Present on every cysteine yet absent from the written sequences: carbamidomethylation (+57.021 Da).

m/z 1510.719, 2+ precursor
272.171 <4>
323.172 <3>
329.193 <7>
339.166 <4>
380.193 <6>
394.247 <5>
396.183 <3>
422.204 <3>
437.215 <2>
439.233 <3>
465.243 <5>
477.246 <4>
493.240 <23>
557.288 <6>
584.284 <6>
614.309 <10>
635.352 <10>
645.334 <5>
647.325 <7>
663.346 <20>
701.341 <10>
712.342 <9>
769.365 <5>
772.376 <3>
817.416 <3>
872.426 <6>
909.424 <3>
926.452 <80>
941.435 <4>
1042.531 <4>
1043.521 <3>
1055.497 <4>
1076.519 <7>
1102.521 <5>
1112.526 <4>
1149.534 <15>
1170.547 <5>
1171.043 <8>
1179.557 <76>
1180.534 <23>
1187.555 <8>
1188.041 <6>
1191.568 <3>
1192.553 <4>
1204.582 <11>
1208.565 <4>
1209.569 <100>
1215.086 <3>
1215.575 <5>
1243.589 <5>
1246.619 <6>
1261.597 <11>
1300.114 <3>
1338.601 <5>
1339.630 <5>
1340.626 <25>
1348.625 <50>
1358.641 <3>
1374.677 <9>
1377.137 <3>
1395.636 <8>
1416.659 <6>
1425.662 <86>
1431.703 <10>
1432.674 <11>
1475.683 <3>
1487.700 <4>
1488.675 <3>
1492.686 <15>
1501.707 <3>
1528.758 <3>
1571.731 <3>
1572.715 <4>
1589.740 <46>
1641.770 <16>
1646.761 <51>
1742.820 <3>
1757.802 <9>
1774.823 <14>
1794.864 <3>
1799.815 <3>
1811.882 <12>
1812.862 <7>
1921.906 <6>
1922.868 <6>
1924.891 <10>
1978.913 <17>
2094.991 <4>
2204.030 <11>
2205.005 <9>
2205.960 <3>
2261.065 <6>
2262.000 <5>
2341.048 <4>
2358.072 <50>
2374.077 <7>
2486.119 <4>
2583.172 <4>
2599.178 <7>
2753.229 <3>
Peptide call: GLPGPP[Oxidation]GAPGPQGFQGPPGEPGEPGASGPMGPR
Certainty: 60%
Alternatives: GLP[Oxidation]GPPGAPGPQGFQGPPGEPGEPGASGPMGPR (prob. 10%)
Observed mass: 3019.423 Da
Fragment annotation for the first candidate:
272.171  y2
323.172  int(APGP)
329.193  y3
339.166  int(PP[Oxidation]GA)
380.193  int(PGPQ)
422.204  int(PGPP[Oxidation]G)
437.215  int(PGPQG)
493.240  int(PGPP[Oxidation]GA)
557.288  y5
584.284  int(PGPQGF)
614.309  y6
635.352  a8
645.334  b8-H2O
663.346  b8
701.341  y7
772.376  y8
817.416  b10
909.424  y10-NH3
926.452  y10
1042.531  b12
1055.497  y11
1102.521  y23(2+)
1112.526  y12
1170.547  y25-H2O(2+)
1171.043  y25-NH3(2+)
1179.557  y25(2+)
1191.568  y13-H2O
1192.553  y13-NH3
1209.569  y13
1215.086  y26(2+)
1243.589  y27(2+)
1246.619  b14
1300.114  y28(2+)
1338.601  y14
1339.630  y29-H2O(2+)
1348.625  y29(2+)
1374.677  b15
1377.137  y30(2+)
1395.636  y15
1416.659  y31-H2O(2+)
1425.662  y31(2+)
1431.703  b16
1475.683  y16-NH3
1492.686  y16
1501.707  precursor-H2O(2+)
1528.758  b17
1571.731  y17-H2O
1572.715  y17-NH3
1589.740  y17
1646.761  y18
1757.802  y19-NH3
1774.823  y19
1794.864  b20-NH3
1811.882  b20
1921.906  y20
1978.913  y21
2094.991  b23
2204.030  y23
2261.065  y24
2341.048  y25-NH3
2358.072  y25
2486.119  y27
2599.178  y28
2753.229  y30

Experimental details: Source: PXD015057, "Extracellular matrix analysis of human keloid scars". The sample was prepared from Homo sapiens. Sample details: material: dermis (de-epithelialized skin); extract: 4 M guanidine hydrochloride (integral ECM fraction). The digest was prepared with trypsin. MS/MS acquired on Q Exactive.